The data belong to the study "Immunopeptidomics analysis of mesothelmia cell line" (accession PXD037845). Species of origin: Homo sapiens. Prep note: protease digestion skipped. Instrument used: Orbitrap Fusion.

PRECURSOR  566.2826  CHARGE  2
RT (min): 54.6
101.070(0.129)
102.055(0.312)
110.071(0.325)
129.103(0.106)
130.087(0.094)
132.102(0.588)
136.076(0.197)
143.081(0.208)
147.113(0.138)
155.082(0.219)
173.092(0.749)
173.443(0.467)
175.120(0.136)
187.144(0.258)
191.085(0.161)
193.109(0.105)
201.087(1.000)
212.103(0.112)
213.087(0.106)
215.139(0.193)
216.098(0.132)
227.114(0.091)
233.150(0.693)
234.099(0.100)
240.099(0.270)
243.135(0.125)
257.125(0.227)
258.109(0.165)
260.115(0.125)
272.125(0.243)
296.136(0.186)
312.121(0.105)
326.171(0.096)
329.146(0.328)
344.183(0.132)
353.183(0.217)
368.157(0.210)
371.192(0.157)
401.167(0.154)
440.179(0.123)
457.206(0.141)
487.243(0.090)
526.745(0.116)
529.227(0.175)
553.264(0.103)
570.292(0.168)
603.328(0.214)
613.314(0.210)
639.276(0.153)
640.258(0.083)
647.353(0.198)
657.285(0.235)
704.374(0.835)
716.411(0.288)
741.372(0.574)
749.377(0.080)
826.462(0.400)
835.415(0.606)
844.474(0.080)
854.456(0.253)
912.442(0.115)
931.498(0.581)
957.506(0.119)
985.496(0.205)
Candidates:
1) AEAEQQLETI 99%
Modifications: none
Formula: C47H78N12O20
Calculated mass: 1130.5455 Da
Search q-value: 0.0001
Protein: Zinc finger and BTB domain-containing protein 14 (ZBTB14, O43829)
Precursor neutral mass: 1130.551 Da
Ions assigned: {"imm Q": 101.070, "imm E": 102.055, "y1": 132.102, "a2": 173.092, "b2": 201.087, "y2-H2O": 215.139, "y2": 233.150, "b3": 272.125, "AEQ internal": 329.146, "y3-H2O": 344.183, "QLE-H2O internal": 353.183, "QLE internal": 371.192, "b4": 401.167, "AEQQ internal": 457.206, "b5": 529.227, "b6-H2O": 639.276, "b6-NH3": 640.258, "b6": 657.285}